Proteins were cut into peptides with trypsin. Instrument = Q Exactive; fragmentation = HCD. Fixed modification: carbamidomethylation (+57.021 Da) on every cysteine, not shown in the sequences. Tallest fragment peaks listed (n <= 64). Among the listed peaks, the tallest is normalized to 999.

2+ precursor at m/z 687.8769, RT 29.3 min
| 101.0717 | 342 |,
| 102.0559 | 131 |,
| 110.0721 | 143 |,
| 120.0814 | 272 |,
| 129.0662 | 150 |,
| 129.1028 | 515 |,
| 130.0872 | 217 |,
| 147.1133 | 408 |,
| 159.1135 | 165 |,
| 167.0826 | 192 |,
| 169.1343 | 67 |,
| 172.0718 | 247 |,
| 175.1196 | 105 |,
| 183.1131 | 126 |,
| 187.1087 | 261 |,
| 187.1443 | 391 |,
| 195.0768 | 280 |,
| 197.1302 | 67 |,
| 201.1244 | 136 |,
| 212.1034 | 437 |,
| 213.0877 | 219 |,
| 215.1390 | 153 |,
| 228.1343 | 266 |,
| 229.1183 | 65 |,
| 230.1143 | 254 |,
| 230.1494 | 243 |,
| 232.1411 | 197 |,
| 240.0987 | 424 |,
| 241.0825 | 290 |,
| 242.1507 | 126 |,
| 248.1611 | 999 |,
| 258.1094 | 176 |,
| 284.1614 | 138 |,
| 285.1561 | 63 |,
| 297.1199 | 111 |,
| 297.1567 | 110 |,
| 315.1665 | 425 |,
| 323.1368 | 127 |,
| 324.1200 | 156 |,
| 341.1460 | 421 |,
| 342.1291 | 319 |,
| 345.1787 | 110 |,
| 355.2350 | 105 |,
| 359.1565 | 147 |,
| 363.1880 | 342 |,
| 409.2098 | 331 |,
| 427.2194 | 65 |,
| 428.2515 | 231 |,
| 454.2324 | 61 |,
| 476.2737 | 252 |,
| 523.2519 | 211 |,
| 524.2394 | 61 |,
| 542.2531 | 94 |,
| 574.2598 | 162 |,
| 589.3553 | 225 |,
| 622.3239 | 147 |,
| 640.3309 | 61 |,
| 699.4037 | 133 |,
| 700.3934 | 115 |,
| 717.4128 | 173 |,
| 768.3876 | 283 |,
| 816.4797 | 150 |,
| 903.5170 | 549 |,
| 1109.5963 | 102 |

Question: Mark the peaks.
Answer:
a1+: 101.0717
imm. E: 102.0559
y1-H2O+: 129.1028
y1-NH3+: 130.0872
y1+: 147.1133
internal SV-CO: 159.1135
internal IS-H2O: 183.1131
internal SV: 187.1087
internal TI-CO: 187.1443
internal TI-H2O: 197.1302
internal IS: 201.1244
internal TI: 215.1390
internal VQ: 228.1343
internal LD: 229.1183
a2+: 230.1143
y2-H2O+: 230.1494
b2-H2O+: 240.0987
b2-NH3+: 241.0825
internal QL: 242.1507
y2+: 248.1611
b2+: 258.1094
internal SVQ-H2O: 297.1567
internal SVQ: 315.1665
b3-H2O+: 341.1460
b3-NH3+: 342.1291
y3-H2O+: 345.1787
internal QLL: 355.2350
b3+: 359.1565
y3+: 363.1880
internal ISVQ: 428.2515
b4-H2O+: 454.2324
y4+: 476.2737
b5-NH3+: 542.2531
y5+: 589.3553
b6-H2O+: 640.3309
y6-H2O+: 699.4037
y6-NH3+: 700.3934
y6+: 717.4128
b7-H2O+: 768.3876
y7+: 816.4797
y8+: 903.5170
b10-H2O+: 1109.5963

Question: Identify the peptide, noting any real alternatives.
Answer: QETISVQLLDTK
Est. probability: 99%

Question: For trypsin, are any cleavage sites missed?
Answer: There are none.

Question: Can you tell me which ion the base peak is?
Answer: m/z 248.1611 corresponds to y2+, i.e. the last 2 residues (TK), charge 1+.